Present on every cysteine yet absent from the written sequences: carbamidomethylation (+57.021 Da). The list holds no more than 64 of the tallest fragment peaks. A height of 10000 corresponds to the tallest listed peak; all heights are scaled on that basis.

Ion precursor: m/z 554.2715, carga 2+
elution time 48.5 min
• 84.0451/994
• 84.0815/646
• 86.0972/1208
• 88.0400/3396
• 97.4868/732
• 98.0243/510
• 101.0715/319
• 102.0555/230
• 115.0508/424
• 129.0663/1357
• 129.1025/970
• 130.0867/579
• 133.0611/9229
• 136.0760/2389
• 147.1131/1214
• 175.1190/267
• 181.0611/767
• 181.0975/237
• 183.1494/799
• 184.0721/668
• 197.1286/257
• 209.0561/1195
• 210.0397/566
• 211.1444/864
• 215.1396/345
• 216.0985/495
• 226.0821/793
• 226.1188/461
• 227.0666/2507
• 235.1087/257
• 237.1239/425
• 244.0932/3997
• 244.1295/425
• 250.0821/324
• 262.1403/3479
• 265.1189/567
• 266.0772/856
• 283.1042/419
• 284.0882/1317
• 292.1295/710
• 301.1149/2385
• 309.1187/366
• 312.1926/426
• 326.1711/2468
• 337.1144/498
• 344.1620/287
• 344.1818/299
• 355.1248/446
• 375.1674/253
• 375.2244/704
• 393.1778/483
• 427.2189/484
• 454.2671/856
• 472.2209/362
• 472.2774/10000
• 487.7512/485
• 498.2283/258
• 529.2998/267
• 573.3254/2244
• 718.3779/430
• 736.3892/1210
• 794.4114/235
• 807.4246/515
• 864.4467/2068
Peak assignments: y1 +K = 147.1131, y2 +D = 262.1403, y3 +L = 375.2244, y4 +P = 472.2774, y5 +T = 573.3254, y6 +Y = 736.3892, y7 +A = 807.4246, y8 +G = 864.4467, b2 +DQ = 244.0932, b3 +G = 301.1149, y1-H2O = 129.1025, y1-NH3 = 130.0867, y2-H2O = 244.1295, y4-H2O = 454.2671, y6-H2O = 718.3779, y9-H2O²⁺ = 487.7512, b2-H2O = 226.0821, b2-NH3 = 227.0666, b3-H2O = 283.1042, b3-NH3 = 284.0882, b4-NH3 = 355.1248, a1 = 88.0400, a2 = 216.0985, internal GA = 129.0663, internal PL-CO = 183.1494, internal PL = 211.1444, internal AY = 235.1087, internal YT-CO = 237.1239, internal YT = 265.1189, internal GAY = 292.1295, internal TPL = 312.1926, internal PLD = 326.1711, internal GAYT = 393.1778, internal TPLD = 427.2189, immonium Q-NH3 = 84.0451, immonium K-NH3 = 84.0815, immonium L/I = 86.0972, immonium Q = 101.0715, immonium Y = 136.0760
Interpretation: DQGAYTPLDK
Confidence: very high, 99%
Modifications: none
Monoisotopic mass: 1106.5244 Da
Error: +3.6 ppm
Bond coverage: 8 of 9
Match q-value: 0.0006
Observed mass: 1106.528 Da

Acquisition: Proteins were subjected to digestion with trypsin. Mass spectrometer Q Exactive, fragmentation HCD.